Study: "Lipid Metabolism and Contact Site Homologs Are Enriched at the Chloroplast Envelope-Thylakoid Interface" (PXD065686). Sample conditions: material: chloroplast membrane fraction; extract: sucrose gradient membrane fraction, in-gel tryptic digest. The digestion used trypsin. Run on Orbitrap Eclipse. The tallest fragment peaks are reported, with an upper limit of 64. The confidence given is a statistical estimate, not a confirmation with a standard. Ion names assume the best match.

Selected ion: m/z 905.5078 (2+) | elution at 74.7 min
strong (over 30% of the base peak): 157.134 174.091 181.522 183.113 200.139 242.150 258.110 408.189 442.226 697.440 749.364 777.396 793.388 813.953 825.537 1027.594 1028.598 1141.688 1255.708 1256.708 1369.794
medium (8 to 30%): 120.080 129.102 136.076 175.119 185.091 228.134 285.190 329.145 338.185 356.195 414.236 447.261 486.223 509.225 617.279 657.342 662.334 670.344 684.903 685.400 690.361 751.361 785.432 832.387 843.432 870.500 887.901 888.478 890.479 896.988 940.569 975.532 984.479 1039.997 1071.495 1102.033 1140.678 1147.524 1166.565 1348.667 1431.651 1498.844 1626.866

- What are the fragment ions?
  y1 (175.119); y7 (697.440); y8 (825.537); y9 (940.569); y10 (1027.594); y11 (1140.678); y12 (1255.708); y13(2+) (684.903); b3 (242.150); b5 (442.226); b7 (670.344); a2 (157.134); a5 (414.236); precursor-NH3(2+) (896.988); internal GLG (228.134); internal GAE (258.110); y13(2+) isotope (685.400); y10 isotope (1028.598)

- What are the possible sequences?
  AIGAELDLSDKPVGLGVR - secure

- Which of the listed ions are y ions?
  y1, y7, y8, y9, y10, y11, y12 and y13.

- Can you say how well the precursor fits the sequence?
  Error +0.8 ppm vs. calculated m/z 905.5071.

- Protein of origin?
  Glutaredoxin-dependent peroxiredoxin (KIW84_031438, A0A9D5AXF8, Pisum sativum), residues 164 to 181.

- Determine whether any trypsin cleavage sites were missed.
  No site was missed.